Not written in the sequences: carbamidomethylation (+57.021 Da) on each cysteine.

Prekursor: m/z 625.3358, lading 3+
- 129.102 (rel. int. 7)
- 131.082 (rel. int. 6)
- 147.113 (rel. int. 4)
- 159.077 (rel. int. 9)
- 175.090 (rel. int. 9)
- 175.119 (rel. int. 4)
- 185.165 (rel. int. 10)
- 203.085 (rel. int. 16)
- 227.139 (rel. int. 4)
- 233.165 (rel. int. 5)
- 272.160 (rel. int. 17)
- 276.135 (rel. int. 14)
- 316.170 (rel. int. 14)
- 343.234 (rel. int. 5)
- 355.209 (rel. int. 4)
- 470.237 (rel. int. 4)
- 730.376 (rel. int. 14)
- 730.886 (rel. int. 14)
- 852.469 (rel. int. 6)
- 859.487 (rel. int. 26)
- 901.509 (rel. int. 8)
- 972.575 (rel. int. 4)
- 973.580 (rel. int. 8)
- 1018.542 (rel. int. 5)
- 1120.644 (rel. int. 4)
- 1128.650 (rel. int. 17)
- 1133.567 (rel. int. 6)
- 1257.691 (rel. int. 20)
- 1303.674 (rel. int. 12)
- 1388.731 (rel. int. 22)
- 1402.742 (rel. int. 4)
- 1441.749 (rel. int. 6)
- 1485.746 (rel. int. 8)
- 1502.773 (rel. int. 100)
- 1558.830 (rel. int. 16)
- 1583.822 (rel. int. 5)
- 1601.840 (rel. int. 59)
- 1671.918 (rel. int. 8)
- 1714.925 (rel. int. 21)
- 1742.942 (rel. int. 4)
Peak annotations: 147.113 = y1 +K, 355.209 = y3 +HA, 470.237 = y4 +D, 1018.542 = y9, 1133.567 = y10 +D, 1303.674 = y12 +GI, 1402.742 = y13 +V, 1558.830 = y15 +VG, 1671.918 = y16 +L, 1742.942 = y17 +A, 203.085 = b2 +MA, 316.170 = b3 +L, 129.102 = y1-18, 1441.749 = y14-18, 1502.773 = b15-17, 175.090 = a2
Peptide candidates:
#1 MALVGVGIDHAQLVDHAK: 0.99
Chemical formula: C82H136N24O24S
Calculated mass: 1872.9880 Da
Precursor error: -1.3 ppm
Species: Nematostella vectensis
Precursor neutral mass: 1872.986 Da
Residues the ladder does not order: V4-G5, G7-I8, H10-V14, H16-A17

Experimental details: Origin (species): Nematostella vectensis. Digestion protease: trypsin. The instrument in this experiment was Q Exactive. Charge deconvolution was applied to those fragments whose charge was readable.